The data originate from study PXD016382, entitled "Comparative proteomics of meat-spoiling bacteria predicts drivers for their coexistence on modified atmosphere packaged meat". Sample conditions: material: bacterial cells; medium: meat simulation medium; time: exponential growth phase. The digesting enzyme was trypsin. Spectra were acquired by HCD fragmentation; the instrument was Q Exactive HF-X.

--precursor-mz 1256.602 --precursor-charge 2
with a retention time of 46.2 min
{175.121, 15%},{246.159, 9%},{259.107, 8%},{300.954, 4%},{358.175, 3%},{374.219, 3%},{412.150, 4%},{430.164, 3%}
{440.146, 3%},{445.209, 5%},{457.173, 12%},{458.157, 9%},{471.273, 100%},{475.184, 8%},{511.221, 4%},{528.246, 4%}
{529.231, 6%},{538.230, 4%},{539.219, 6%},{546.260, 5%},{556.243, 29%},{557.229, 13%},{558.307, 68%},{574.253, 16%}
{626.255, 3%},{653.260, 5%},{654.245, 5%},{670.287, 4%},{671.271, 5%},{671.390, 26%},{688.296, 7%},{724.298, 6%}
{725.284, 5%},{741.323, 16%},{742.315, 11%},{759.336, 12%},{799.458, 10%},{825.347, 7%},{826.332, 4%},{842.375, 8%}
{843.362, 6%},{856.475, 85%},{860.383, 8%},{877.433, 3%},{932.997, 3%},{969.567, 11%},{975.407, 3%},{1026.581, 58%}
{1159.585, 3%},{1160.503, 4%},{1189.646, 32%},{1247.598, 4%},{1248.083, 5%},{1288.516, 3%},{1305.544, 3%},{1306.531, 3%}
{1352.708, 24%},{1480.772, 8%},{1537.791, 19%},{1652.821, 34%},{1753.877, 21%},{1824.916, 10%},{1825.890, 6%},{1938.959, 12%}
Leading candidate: ESSGNVNATN(deam)GQYYGIGQLSPQAR, almost certain, 99%
Formula: C105H162N32O40
Share of listed intensity explained: 89%
Neutral mass: 2511.189 Da
Peak assignments: 471.273 is y4+, 856.475 is y8+, 558.307 is y5+, 1026.581 is y10+, 1652.821 is y15+, 1189.646 is y11+, 556.243 is b6-H2O+, 671.390 is y6+, 1352.708 is y12+, 1753.877 is y16+, 1537.791 is y14+, 574.253 is b6+, 741.323 is b8-H2O+, 175.121 is y1+, 557.229 is b6-NH3+, 457.173 is b5-H2O+, 759.336 is b8+, 1938.959 is y18+, 969.567 is y9+, 742.315 is b8-NH3+, 1824.916 is y17+, 799.458 is y7+, 246.159 is y2+, 458.157 is b5-NH3+, 842.375 is b9-H2O+, 1480.772 is y13+, 259.107 is internal SGN, 860.383 is b9+, 475.184 is b5+, 688.296 is b7+, 843.362 is b9-NH3+, 546.260 is a6+, 1248.083 is p-NH3++, 671.271 is b7-NH3+, 670.287 is b7-H2O+, 1247.598 is p-H2O++, 1160.503 is b12+, 1305.544 is b13-H2O+, 877.433 is y16++, 374.219 is y3+, 1306.531 is b13-NH3+, 975.407 is b10+, 358.175 is internal SGNV